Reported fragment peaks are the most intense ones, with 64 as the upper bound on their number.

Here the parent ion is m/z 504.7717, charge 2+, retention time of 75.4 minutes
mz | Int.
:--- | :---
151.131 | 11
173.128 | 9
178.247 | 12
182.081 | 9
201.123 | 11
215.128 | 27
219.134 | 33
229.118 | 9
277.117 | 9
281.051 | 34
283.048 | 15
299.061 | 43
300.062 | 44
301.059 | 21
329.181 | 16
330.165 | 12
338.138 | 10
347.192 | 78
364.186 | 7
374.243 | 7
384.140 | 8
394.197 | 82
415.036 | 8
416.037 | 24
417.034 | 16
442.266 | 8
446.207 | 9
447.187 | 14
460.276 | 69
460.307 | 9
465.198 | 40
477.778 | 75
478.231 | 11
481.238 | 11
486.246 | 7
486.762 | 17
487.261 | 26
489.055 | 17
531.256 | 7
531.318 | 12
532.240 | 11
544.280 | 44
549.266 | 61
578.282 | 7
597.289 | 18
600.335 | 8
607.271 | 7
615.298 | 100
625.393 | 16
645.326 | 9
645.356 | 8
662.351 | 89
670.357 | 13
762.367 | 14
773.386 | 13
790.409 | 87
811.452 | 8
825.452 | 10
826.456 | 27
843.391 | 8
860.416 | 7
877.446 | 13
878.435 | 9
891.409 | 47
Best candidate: SLYNALQSL [near certain, 99%]
Mods: none
Calculated monoisotopic mass: 1007.5288 Da
Mass error: +0.1 ppm
Organism: Homo sapiens
Observed mass: 1007.529 Da
Identified fragments:
173.128: a2
201.123: b2
219.134: y2
329.181: y3-H2O
330.165: y3-NH3
347.192: y3
364.186: b3
442.266: y4-H2O
460.276: y4
478.231: b4
531.256: b5-H2O
531.318: y5
532.240: b5-NH3
549.266: b5
645.326: b6-NH3
645.356: y6
662.351: b6
773.386: b7-NH3
790.409: b7
860.416: b8-NH3
877.446: b8

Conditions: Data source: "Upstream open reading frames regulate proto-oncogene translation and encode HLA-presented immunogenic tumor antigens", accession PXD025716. The sample derives from Homo sapiens. Recorded for this sample: material: CD34-enriched hematopoietic progenitor cells from mobilized blood; clinical group: benign (no hematological malignancy); extract: HLA class I peptides (W6/32 immunoaffinity); method: nano-LC-MS/MS, Orbitrap Fusion Lumos, CID, positive. These are peptides measured without any protease digest. Fragmentation technique: CID.